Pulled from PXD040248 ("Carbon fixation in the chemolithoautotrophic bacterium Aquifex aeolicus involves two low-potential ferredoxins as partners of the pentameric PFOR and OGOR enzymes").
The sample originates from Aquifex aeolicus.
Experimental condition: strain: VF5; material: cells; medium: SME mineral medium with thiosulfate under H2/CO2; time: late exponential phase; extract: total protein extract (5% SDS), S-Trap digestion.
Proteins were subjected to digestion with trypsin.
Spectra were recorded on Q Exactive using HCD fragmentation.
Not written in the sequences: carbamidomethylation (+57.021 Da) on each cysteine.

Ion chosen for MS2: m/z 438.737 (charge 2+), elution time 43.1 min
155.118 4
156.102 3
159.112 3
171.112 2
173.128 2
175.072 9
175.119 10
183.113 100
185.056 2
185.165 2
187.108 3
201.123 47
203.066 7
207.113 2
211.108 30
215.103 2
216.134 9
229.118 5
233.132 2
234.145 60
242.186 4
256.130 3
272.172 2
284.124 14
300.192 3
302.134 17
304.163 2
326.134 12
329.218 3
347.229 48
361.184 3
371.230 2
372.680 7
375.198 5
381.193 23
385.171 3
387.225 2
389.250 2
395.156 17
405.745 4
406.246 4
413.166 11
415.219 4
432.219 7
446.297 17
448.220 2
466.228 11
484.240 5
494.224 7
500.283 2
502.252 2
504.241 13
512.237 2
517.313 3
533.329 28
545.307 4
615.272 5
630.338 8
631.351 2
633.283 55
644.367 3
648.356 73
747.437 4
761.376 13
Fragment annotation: 234.145 is y2 +SK | 347.229 is y3 +L | 446.297 is y4 +V | 533.329 is y5 +S | 648.356 is y6 +D | 229.118 is b2 +EV | 216.134 is y2-H2O | 329.218 is y3-H2O | 211.108 is b2-H2O | 326.134 is b3-H2O | 413.166 is b4-H2O | 512.237 is b5-H2O | 201.123 is a2 | 159.112 is int(SV-CO) | 175.072 is int(DS-CO) | 185.056 is int(DS-H2O) | 187.108 is int(SV) | 203.066 is int(DS) | 215.103 is int(VD) | 284.124 is int(VDS-H2O) | 300.192 is int(SVL) | 302.134 is int(VDS) | 387.225 is int(SVLS) | 415.219 is int(DSVL)
Putative peptide: EVDSVLSK (secure)
PTMs: none | Chemical formula: C37H65N9O15 | Explained intensity: 53% | Bonds covered: 5 of 7 | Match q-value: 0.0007 | Protein: Cell division protein FtsZ (ftsZ, O66809)